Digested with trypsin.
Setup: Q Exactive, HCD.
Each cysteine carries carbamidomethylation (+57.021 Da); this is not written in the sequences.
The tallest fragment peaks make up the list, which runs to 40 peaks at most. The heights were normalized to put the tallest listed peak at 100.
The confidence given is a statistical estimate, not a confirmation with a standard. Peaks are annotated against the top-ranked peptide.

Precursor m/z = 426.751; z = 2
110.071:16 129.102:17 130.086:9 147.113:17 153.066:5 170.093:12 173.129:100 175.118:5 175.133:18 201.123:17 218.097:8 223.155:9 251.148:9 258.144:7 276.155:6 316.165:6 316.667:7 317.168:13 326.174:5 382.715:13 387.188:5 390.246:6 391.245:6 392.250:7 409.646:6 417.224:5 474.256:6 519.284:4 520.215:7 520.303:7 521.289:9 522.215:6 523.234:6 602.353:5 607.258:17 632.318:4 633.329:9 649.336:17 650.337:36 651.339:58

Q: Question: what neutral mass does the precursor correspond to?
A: 851.487 Da, from (m/z − 1.00728) × 2.

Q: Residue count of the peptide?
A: Its length is 7 residues.

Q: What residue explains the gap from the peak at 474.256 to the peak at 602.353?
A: With a residue mass of 128.095, lysine (K) matches the gap of 128.097.

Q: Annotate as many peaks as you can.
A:
| m/z | ion |
|---|---|
| 147.113 | y1 +K |
| 276.155 | y2 +E |
| 474.256 | y4 +PT |
| 602.353 | y5 +K |
| 251.148 | b2 +HL |
| 129.102 | y1-18 |
| 130.086 | y1-17 |
| 258.144 | y2-18 |
| 223.155 | a2 |
| 110.071 | immonium H |

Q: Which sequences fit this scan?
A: HLKPTEK - 95%

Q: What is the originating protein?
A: Follistatin-related protein 4 (FSTL4, Q6MZW2, Homo sapiens), residues 475 to 481.